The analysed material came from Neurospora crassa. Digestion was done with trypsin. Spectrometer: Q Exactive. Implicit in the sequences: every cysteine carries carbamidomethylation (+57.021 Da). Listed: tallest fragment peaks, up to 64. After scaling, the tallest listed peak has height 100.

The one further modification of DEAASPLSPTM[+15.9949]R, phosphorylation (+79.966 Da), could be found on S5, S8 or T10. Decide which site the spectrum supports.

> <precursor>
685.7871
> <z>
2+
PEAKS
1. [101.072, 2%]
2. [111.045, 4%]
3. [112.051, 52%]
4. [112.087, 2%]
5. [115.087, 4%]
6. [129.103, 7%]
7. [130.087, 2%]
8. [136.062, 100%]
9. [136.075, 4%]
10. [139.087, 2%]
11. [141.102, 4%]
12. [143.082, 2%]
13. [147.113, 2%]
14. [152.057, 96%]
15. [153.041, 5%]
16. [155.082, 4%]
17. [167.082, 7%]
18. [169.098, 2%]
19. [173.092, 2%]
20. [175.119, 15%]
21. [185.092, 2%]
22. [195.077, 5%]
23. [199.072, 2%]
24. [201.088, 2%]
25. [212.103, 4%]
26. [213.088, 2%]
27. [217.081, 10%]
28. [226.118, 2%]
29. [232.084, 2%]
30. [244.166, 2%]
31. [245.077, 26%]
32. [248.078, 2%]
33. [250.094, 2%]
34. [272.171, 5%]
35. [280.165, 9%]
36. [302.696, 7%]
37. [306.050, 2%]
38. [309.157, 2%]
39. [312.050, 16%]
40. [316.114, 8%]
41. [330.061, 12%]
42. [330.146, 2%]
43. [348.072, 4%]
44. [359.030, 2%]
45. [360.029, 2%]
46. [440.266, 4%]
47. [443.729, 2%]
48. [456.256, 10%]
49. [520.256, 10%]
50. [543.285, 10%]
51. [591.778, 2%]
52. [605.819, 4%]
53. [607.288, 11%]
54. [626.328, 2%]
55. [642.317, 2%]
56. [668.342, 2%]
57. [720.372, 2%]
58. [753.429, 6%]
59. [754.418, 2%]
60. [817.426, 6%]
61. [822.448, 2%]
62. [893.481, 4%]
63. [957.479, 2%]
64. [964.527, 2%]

DEAAS[+79.9663]PLSPTM[+15.9949]R, with S5 as the site. S5, not S8, is consistent with y5 at 607.288, y6 at 720.372 and y7 at 817.426. Judged by y4 at 520.256, y5 at 607.288 and y7 at 817.426, the fit is to S5 and not to T10.

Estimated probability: 99%
Annotation:
245.077  b2
175.119  y1
607.288  y5
217.081  a2
456.256  y4-CH4SO
520.256  y4
316.114  b3
753.429  y7-CH4SO
817.426  y7
112.087  Imm-R-NH3
720.372  y6
443.729  y8-H3PO4 2+
957.479  y9-H3PO4